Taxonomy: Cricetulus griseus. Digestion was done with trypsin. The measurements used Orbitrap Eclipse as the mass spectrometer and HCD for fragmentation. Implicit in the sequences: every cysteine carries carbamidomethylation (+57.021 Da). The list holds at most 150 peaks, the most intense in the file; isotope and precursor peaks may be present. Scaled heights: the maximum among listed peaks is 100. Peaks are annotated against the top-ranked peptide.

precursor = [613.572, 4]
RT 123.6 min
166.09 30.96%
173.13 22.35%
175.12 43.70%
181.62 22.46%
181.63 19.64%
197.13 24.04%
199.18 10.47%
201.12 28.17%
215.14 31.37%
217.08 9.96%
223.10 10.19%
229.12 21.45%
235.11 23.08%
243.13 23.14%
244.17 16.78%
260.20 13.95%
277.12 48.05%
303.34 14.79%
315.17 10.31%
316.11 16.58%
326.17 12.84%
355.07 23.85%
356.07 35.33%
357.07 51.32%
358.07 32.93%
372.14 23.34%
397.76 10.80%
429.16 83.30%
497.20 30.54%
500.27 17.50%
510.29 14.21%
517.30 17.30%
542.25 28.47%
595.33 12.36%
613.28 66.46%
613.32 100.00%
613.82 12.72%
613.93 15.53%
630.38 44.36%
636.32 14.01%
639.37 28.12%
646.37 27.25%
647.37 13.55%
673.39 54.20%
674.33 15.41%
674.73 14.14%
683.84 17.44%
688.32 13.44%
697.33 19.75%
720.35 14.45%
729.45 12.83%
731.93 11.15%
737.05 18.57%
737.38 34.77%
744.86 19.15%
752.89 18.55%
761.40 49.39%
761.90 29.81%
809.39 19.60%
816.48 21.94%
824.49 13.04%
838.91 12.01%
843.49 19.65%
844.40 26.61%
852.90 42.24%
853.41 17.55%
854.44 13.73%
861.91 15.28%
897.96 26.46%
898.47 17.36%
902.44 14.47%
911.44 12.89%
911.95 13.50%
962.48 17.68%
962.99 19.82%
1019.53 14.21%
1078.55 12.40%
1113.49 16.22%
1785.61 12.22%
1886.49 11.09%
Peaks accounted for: 260.20 (y2), 517.30 (y4), 630.38 (y5), 729.45 (y6), 816.48 (y7), 761.40 (y13^2), 854.44 (y15^2), 897.96 (y16^2), 962.48 (y17^2), 243.13 (b2), 500.27 (y4-NH3), 1078.55 (y9-H2O), 752.89 (y13-NH3^2), 326.17 (b3-H2O), 510.29 (b5-H2O), 215.14 (a2), 761.90 (y13^2 13C), 898.47 (y16^2 13C), 962.99 (y17^2 13C)
Best candidate: EITAIESSVPSQLLESVLQELK, carrying a potassium ion in place of a proton (+37.956 Da) at an undetermined site
Estimated confidence: weak, 40%
Other contenders: another sequence or form, weak, 60%